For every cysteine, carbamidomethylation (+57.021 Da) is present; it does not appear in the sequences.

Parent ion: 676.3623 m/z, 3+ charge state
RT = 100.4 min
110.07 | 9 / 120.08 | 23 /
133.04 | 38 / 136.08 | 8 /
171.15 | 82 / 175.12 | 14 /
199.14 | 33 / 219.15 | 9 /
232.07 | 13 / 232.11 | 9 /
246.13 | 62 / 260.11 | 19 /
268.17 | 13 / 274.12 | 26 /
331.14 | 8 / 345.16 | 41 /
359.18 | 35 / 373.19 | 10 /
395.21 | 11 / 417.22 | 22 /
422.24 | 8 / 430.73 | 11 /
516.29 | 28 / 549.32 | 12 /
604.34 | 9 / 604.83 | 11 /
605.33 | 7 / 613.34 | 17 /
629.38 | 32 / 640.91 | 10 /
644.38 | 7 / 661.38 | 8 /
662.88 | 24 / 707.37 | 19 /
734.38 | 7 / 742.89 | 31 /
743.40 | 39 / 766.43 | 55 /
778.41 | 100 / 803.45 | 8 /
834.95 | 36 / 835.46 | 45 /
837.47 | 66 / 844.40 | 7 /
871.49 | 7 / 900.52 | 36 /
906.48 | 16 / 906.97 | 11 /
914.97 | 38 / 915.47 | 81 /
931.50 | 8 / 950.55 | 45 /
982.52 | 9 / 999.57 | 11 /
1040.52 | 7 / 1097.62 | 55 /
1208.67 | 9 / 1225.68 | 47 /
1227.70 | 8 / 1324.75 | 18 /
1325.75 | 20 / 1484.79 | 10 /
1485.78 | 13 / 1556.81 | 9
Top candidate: VVCLACVQFLAHLVNQR
Confidence: 99%
Next best: none
Modifications: only the fixed ones
Calculated mass: 2026.0605 Da
Precursor error: +2.3 ppm
Explained intensity: 80%
Bond coverage: 14 of 16
Measured neutral mass: 2026.065 Da
Peak identities:
Imm-H	110.07
Imm-F	120.08
Imm-C(cam)	133.04
a2	171.15
y1	175.12
b2	199.14
internal AC	232.07
internal VC-CO	232.11
internal CL-CO	246.13
internal VC	260.11
internal CL	274.12
internal ACV	331.14
internal CLA	345.16
b3	359.18
internal VCL	373.19
y3	417.22
y4	516.29
y9^2+	549.32
y10-NH3^2+	604.83
y10^2+	613.34
y5	629.38
y11^2+	662.88
y12-NH3^2+	734.38
y12^2+	742.89
y6	766.43
y13^2+	778.41
y14^2+	834.95
y14^2+ 13C	835.46
y7	837.47
y15^2+	914.97
y15^2+ 13C	915.47
y8	950.55
y9	1097.62
y10	1225.68
y11	1324.75
y11 13C	1325.75
y12	1484.79

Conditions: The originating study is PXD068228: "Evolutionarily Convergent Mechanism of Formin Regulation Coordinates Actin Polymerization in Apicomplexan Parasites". Organism: Toxoplasma gondii ME49. Sample details: strain: ME49; extract: in-gel tryptic digest. The protease here was trypsin. Tandem mass spectra were obtained on Orbitrap Eclipse.